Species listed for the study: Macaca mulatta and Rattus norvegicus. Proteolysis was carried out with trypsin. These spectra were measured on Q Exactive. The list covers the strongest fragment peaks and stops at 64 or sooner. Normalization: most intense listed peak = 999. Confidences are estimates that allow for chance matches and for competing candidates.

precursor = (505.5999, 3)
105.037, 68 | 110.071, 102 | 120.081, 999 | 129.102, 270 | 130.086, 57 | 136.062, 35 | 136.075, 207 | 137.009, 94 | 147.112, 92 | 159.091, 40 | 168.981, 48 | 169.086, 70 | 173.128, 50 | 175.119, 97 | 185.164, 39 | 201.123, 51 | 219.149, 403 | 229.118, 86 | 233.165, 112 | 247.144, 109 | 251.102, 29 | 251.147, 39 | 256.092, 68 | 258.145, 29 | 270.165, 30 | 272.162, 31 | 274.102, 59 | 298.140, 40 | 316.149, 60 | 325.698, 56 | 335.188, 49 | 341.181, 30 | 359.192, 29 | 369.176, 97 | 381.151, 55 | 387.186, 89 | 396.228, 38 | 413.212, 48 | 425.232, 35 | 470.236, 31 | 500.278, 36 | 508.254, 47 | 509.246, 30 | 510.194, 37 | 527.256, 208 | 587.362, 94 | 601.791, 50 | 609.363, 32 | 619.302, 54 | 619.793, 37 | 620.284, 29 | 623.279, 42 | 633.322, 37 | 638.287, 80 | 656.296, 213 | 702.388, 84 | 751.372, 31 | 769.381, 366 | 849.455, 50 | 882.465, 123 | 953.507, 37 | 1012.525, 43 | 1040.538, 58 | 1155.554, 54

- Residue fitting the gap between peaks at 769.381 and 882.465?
  The spacing comes out at 113.084. That corresponds to leucine or isoleucine (L/I), residue mass 113.084.

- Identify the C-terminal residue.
  K (lysine).

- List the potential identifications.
  #1 FVLDSAILEGGHEK	confident, 99%

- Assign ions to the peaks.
  120.081 (imm. F), 219.149 (a2), 769.381 (y7), 129.102 (y1-H2O), 656.296 (y6), 527.256 (y5), 882.465 (y8), 247.144 (b2), 110.071 (imm. H), 147.112 (y1), 387.186 (int(LDSA)), 229.118 (int(LD)), 638.287 (y6-H2O), 256.092 (int(DSA-H2O)), 316.149 (int(LDS)), 274.102 (int(DSA)), 1040.538 (y10), 130.086 (y1-NH3), 381.151 (int(EGGH)), 1155.554 (y11), 201.123 (int(LD-CO)), 413.212 (y3), 298.140 (int(LDS-H2O)), 953.507 (y9), 633.322 (b6), 272.162 (int(SAI)), 470.236 (y4), 751.372 (y7-H2O), 509.246 (y5-H2O), 258.145 (y2-H2O)
Another precursor seems to contribute: FLQDYFDGNLKR, charge 3, m/z 505.92; its peaks: 175.119 (y1), 587.362 (y5), 702.388 (y6), 849.455 (y7), 1012.525 (y8)